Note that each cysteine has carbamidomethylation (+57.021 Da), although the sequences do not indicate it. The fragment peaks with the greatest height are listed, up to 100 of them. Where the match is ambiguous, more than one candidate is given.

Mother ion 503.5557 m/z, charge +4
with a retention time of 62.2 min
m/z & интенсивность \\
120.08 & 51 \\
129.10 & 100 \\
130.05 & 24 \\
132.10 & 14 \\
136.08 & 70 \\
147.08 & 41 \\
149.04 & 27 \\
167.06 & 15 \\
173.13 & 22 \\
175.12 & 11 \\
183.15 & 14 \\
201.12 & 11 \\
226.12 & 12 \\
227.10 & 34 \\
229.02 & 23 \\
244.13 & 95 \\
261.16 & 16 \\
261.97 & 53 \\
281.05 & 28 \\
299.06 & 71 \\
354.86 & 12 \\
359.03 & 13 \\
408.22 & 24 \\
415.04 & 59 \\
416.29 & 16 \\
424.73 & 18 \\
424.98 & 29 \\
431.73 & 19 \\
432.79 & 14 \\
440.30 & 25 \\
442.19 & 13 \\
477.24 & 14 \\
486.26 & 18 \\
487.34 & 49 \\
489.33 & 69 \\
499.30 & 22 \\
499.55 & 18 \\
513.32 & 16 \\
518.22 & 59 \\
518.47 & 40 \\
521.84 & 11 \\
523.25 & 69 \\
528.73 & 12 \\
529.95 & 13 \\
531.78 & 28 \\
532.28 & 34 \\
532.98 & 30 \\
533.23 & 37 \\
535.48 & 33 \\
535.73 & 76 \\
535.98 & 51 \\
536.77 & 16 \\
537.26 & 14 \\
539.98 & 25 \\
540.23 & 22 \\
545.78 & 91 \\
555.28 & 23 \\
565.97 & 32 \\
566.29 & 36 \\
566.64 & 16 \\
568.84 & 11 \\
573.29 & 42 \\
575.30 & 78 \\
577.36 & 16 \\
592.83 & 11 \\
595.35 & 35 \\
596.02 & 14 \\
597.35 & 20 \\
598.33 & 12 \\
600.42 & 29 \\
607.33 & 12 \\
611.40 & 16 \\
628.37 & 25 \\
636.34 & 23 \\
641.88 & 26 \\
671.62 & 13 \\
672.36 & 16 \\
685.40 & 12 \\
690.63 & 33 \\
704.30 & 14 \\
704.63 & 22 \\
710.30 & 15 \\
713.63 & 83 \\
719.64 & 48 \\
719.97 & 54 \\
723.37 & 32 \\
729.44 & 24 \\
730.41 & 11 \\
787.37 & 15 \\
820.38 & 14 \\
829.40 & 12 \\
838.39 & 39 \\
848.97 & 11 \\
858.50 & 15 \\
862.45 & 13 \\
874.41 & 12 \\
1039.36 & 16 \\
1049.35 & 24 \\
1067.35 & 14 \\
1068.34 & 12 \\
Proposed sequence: KVATGRVLSLQEEIAKLR (90%)
Modifications: none | Calculated mass: 2010.1950 Da | Error: -0.6 ppm | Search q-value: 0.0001 | Observed mass: 2010.194 Da
Fragment matches: 175.12 y1 | 416.29 y3 | 487.34 y4 | 499.30 precursor-NH3^4 | 499.55 precursor-NH3^4 13C | 513.32 b10^2 | 568.84 b11-NH3^2 | 577.36 b11^2 | 595.35 y16^3 | 600.42 y5 | 628.37 y17^3 | 641.88 b12^2 | 858.50 y7
Probably co-isolated: KDEISVDSLDFNK, 3+, precursor 503.92. Ions: 244.13 b2 | 261.16 y2 | 408.22 y3 | 486.26 b4 | 523.25 y4 | 573.29 b5 | 636.34 y5 | 672.36 b6 | 723.37 y6 | 838.39 y7

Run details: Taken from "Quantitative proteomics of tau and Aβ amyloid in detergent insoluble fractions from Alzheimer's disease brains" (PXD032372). Taxon: Homo sapiens. Sample details: material: frontal cortex; clinical group: Alzheimer's disease. The digesting enzyme was Lys-N. The fragmentation method was HCD, and the measurements were made on Orbitrap Eclipse.